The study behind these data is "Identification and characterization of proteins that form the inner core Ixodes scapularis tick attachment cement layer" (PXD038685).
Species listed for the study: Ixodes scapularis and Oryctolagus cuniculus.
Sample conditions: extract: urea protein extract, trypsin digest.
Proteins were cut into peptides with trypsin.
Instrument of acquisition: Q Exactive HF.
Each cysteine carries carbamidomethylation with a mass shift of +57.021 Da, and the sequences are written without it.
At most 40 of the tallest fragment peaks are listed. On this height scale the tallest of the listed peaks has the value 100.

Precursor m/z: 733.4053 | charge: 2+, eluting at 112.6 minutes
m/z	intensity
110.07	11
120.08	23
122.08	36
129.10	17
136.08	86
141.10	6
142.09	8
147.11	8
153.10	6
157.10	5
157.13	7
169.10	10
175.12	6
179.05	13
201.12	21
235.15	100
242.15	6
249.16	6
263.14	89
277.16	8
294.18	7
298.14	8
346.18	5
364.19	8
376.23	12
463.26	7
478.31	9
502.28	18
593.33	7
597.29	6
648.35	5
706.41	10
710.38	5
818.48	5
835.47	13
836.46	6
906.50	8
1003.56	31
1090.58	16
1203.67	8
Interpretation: VYLSPAEIDALFK - 0.99
Modified residues: none
Chemical formula: C70H108N14O20
Calculated monoisotopic mass: 1464.7864 Da
Precursor error: +6.6 ppm
Bond coverage: 10 of 12
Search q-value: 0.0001
Residues whose order the peaks leave open: V1-Y2, A10-L11
Peak assignments:
mz,ion
120.08,imm(F)
129.10,y1-H2O
136.08,imm(Y)
141.10,int(PA-CO)
147.11,y1
169.10,int(PA)
201.12,int(LS)
235.15,a2
263.14,b2
277.16,y2-NH3
294.18,y2
298.14,int(PAE)
346.18,int(YLS-H2O)
364.19,int(YLS)
376.23,b3
463.26,b4
478.31,y4
502.28,y9++
593.33,y5
597.29,int(PAEIDA)
706.41,y6
835.47,y7
906.50,y8
1003.56,y9
1090.58,y10
1203.67,y11